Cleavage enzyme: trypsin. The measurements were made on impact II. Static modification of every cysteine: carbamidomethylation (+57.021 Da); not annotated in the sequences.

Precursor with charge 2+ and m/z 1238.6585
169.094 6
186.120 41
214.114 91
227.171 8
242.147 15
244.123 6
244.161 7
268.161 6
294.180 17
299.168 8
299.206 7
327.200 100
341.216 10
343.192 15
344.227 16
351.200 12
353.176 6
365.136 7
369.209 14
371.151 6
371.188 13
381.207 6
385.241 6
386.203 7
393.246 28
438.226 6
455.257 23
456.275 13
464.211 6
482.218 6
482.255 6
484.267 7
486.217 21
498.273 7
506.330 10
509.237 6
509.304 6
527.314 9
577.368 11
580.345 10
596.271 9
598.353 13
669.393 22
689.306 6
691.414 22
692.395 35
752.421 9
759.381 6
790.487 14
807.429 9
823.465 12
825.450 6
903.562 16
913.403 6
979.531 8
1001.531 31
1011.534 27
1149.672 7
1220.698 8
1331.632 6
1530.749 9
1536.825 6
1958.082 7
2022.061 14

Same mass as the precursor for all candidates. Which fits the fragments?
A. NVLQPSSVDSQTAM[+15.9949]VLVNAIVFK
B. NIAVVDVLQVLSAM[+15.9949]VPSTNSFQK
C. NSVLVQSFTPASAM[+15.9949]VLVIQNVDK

NVLQPSSVDSQTAM[+15.9949]VLVNAIVFK (A).

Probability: 0.99
Ions assigned:
- 186.120: a2
- 214.114: b2
- 294.180: y2
- 299.168: internal-NAI
- 299.206: a3
- 327.200: b3
- 341.216: internal-VLQ
- 371.188: internal-PSSV
- 393.246: y3
- 438.226: b4-NH3
- 455.257: b4
- 486.217: internal-PSSVD
- 506.330: y4
- 577.368: y5
- 691.414: y6
- 790.487: y7
- 807.429: b8-H2O
- 825.450: b8
- 903.562: y8
- 979.531: y19-CH4SO++
- 1011.534: y19++
- 1149.672: y10
- 1220.698: y11
- 1536.825: y14
- 2022.061: y19